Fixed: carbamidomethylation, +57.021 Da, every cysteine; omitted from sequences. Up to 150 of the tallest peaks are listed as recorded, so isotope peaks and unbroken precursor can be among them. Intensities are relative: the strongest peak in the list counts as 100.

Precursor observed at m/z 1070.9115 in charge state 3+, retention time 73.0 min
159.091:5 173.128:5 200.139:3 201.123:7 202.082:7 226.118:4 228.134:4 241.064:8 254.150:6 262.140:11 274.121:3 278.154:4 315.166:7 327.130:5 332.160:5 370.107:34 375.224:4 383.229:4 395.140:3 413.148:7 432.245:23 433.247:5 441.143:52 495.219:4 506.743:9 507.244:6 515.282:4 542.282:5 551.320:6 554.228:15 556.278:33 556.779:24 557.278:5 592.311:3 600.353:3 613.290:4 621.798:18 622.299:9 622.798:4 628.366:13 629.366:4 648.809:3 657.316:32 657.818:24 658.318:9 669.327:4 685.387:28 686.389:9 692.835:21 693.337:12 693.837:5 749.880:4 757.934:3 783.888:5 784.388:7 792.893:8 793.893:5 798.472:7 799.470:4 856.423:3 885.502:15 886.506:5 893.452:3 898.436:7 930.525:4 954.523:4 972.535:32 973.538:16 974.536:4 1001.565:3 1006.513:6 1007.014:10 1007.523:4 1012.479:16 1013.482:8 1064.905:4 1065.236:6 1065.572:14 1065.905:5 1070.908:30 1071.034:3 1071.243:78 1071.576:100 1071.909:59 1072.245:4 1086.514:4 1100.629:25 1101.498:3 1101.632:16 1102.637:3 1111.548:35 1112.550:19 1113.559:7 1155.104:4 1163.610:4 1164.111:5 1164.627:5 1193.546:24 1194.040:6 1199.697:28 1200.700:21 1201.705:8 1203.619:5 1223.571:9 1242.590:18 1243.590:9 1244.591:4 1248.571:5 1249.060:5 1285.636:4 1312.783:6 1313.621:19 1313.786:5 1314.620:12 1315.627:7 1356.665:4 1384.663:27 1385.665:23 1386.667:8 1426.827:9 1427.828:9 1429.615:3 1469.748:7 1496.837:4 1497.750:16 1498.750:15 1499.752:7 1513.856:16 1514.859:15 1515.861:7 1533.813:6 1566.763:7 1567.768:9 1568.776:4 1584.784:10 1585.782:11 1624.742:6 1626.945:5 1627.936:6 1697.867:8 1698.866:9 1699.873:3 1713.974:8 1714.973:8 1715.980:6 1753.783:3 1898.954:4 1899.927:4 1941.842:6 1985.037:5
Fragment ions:
173.128: int. LS-CO
200.139: int. NI-CO
201.123: int. LS
202.082: int. SN
228.134: int. NI
254.150: int. GPV
262.140: y2
274.121: int. MAA
315.166: int. ISN
327.130: b4
375.224: y3
432.245: y4
433.247: y4 iso1
495.219: b6-H2O
506.743: b10++
507.244: b10++ iso1
556.278: b11++
556.779: b11++ iso1
557.278: b11++ iso2
600.353: y12++
613.290: b12-NH3++
621.798: b12++
622.299: b12++ iso1
622.798: b12++ iso2
628.366: y6
629.366: y6 iso1
648.809: b13-NH3++
657.316: b13++
657.818: b13++ iso1
658.318: b13++ iso2
669.327: b7
685.387: y7
686.389: y7 iso1
692.835: b14++
693.337: b14++ iso1
693.837: b14++ iso2
783.888: b16-H2O++
784.388: b16-H2O++ iso1
792.893: b16++
798.472: y8
799.470: y8 iso1
885.502: y9
886.506: y9 iso1
898.436: b9
954.523: y10-H2O
972.535: y10
973.538: y10 iso1
974.536: y10 iso2
1006.513: b20++
1007.014: b20++ iso1
1007.523: b20++ iso2
1012.479: b10
1013.482: b10 iso1
1064.905: prec-H2O+++
1065.236: prec-H2O+++ iso1
1065.572: prec-H2O+++ iso2
1065.905: prec-H2O+++ iso3
1070.908: prec+++
1071.243: prec+++ iso1
1071.576: prec+++ iso2
1071.909: prec+++ iso3
1100.629: y11
1101.632: y11 iso1
1102.637: y11 iso2
1111.548: b11
1112.550: b11 iso1
1113.559: b11 iso2
1155.104: b23-NH3++
1163.610: b23++
1164.111: b23++ iso1
1199.697: y12
1200.700: y12 iso1
1201.705: y12 iso2
1242.590: b12
1243.590: b12 iso1
1244.591: b12 iso2
1285.636: a13
1312.783: y13
1313.621: b13
1313.786: y13 iso1
1314.620: b13 iso1
1315.627: b13 iso2
1356.665: a14
1384.663: b14
1385.665: b14 iso1
1386.667: b14 iso2
1426.827: y14
1427.828: y14 iso1
1469.748: a15
1496.837: y15-NH3
1497.750: b15
1498.750: b15 iso1
1499.752: b15 iso2
1513.856: y15
1514.859: y15 iso1
1515.861: y15 iso2
1566.763: b16-H2O
1567.768: b16-H2O iso1
1568.776: b16-H2O iso2
1584.784: b16
1585.782: b16 iso1
1626.945: y16
1627.936: y16 iso1
1697.867: b17
1698.866: b17 iso1
1699.873: b17 iso2
1713.974: y17
1714.973: y17 iso1
1715.980: y17 iso2
1898.954: b19
Peptide call: (pyro)-QSGASVRTQNVMAALSISNIVKSSLGPVGLDK
ID confidence: almost certain, 99%
Formula: C137H236N40O46S
Mass error: +1.5 ppm
Explained intensity: 82%
Bonds covered: 23 of 31
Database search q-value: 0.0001
Protein: T-complex protein 1 subunit alpha (CCT1, P12613)
Protein positions: 15-46
Taxon: Drosophila melanogaster

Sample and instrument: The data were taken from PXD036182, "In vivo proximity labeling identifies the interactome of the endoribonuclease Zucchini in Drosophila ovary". Species sampled: Drosophila melanogaster. Recorded for this sample: material: ovary; genotype: transgenic Zucchini-TurboID; treatment: bait: Zucchini-TurboID; extract: streptavidin-enriched biotinylated peptides. The digesting enzyme was trypsin. Note that the data were acquired on Orbitrap Eclipse with HCD fragmentation.